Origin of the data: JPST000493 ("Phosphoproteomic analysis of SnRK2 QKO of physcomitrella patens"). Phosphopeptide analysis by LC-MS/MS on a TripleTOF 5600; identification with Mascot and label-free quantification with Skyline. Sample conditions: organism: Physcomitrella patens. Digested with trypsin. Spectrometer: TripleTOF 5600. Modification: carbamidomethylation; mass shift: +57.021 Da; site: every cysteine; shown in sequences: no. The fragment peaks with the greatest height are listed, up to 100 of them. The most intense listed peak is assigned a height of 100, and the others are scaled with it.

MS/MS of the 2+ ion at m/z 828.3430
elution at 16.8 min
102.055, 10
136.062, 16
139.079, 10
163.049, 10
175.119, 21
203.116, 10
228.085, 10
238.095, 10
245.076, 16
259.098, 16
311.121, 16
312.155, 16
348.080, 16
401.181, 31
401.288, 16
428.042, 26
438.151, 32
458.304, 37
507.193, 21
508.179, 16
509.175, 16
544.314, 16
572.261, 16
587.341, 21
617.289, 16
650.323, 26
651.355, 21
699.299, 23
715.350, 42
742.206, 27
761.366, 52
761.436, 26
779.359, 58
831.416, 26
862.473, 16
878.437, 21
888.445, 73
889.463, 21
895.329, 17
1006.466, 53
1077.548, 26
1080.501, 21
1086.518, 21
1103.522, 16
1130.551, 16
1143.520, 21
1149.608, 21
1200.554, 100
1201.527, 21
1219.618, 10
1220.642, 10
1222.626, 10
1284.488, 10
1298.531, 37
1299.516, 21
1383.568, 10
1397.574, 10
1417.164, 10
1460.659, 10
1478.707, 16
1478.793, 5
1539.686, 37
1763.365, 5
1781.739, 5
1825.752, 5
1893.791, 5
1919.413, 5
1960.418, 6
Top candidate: EEVGGS[+79.9663]EGEDEGLLR [almost certain]
Modified residues: phosphorylation on S6
Molecular formula: C63H103N18O32P
Mass error: -0.5 ppm
Explained intensity: 37%
Cleavages seen: 8 of 14
Measured neutral mass: 1654.671 Da
Assigned peaks:
* 102.055 = a1
* 175.119 = y1
* 401.288 = y3
* 458.304 = y4
* 572.261 = y11-H3PO4++
* 587.341 = y5
* 650.323 = y13-H3PO4++
* 699.299 = y13++
* 779.359 = precursor-H3PO4++
* 831.416 = y7
* 888.445 = y8
* 1086.518 = y10-H3PO4
* 1143.520 = y11-H3PO4
* 1200.554 = y12-H3PO4
* 1298.531 = y12
* 1383.568 = b14-H3PO4
* 1397.574 = y13